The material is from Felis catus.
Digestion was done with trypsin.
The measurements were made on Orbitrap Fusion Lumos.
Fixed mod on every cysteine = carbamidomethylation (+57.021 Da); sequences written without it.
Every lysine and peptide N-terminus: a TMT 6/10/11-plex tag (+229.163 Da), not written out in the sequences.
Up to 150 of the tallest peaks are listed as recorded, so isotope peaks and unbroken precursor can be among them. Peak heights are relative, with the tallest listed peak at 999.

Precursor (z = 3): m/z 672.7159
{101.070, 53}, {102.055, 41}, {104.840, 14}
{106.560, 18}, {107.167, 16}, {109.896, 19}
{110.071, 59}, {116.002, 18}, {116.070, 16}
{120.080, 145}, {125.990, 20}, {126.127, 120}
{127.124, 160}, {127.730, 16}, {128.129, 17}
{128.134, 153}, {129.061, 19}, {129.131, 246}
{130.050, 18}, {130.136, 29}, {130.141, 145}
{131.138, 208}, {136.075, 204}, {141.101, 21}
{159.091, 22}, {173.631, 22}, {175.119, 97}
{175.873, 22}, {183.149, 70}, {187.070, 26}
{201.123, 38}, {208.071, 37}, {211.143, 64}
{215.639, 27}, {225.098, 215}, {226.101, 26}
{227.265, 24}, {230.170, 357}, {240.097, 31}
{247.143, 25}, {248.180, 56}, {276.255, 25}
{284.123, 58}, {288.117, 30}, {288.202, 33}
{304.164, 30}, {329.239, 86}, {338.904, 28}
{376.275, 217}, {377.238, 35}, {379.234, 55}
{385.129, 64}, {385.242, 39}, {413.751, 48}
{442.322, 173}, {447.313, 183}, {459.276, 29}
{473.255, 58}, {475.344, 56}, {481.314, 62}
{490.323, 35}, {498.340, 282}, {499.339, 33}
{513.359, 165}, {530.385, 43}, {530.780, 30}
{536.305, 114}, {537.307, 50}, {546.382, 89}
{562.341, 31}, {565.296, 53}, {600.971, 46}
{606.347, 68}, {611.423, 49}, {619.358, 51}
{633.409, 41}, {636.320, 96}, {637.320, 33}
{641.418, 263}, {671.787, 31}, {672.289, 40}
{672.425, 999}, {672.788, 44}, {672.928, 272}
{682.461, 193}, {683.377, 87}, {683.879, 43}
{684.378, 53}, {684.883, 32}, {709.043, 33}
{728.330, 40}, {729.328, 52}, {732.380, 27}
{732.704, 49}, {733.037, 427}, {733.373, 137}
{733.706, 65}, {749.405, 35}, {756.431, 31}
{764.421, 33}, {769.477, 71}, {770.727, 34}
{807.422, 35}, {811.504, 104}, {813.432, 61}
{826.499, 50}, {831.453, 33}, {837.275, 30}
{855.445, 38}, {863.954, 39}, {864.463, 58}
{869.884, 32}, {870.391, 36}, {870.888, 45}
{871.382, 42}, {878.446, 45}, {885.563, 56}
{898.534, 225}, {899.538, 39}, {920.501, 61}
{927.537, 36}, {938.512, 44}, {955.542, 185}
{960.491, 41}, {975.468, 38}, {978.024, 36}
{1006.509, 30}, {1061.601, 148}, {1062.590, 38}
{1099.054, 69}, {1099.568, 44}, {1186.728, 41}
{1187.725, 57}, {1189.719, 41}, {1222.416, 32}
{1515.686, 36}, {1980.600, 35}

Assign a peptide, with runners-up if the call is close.
VLAQQGEYSEAIPILR
Confidence in the match: 99%

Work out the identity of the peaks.
175.12 is y1+, 288.20 is y2+, 498.34 is y4+, 611.42 is y5+, 682.46 is y6+, 811.50 is y7+, 898.53 is y8+, 1061.60 is y9+, 329.24 is b1+, 442.32 is b2+, 513.36 is b3+, 641.42 is b4+, 769.48 is b5+, 826.50 is b6+, 955.54 is b7+, 481.31 is y4-NH3+, 938.51 is b7-NH3+, 288.12 is int(SEA), 101.07 is imm. Q, 102.06 is imm. E, 136.08 is imm. Y, 230.17 is cleaved tag, 126.13 is reporter, 127.12 is reporter, 128.13 is reporter, 128.13 is reporter, 129.13 is reporter, 130.14 is reporter, 130.14 is reporter, 131.14 is reporter, 499.34 is y4+ 13C, 899.54 is y8+ 13C

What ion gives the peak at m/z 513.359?
The m/z 513.359 peak is b3+, meaning the first 3 residues (VLA), charge 1+.

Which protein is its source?
peptidylprolyl isomerase (FKBP8, A0ABI8AP23), residues 418 to 433.